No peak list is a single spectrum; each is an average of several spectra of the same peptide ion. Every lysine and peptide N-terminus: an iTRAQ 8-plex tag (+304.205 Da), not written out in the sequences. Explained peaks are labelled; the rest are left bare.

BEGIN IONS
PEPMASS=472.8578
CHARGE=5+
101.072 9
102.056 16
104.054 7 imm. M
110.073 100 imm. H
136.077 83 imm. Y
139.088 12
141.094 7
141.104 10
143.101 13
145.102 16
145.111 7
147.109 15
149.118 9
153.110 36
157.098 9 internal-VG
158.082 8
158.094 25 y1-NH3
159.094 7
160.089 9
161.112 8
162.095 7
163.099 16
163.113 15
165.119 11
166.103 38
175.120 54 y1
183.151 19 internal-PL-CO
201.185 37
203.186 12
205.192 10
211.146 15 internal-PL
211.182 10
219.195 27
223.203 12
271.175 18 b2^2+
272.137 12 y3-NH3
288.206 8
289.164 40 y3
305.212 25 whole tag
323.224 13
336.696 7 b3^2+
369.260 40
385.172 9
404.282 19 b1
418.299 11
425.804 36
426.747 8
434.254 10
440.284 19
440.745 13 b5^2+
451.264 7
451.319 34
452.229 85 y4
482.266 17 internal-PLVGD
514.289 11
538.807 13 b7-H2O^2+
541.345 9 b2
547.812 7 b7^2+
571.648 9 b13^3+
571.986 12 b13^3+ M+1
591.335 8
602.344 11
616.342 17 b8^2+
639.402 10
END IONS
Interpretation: VHMAHITHPLVGDPVYGGR
Confidence: 99%
Modifications: only the fixed ones; Formula: C99[13C]7H166N31[15N]O27S; Share of listed intensity explained: 50%

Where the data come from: Origin (species): Escherichia coli. MS/MS fragmentation: HCD.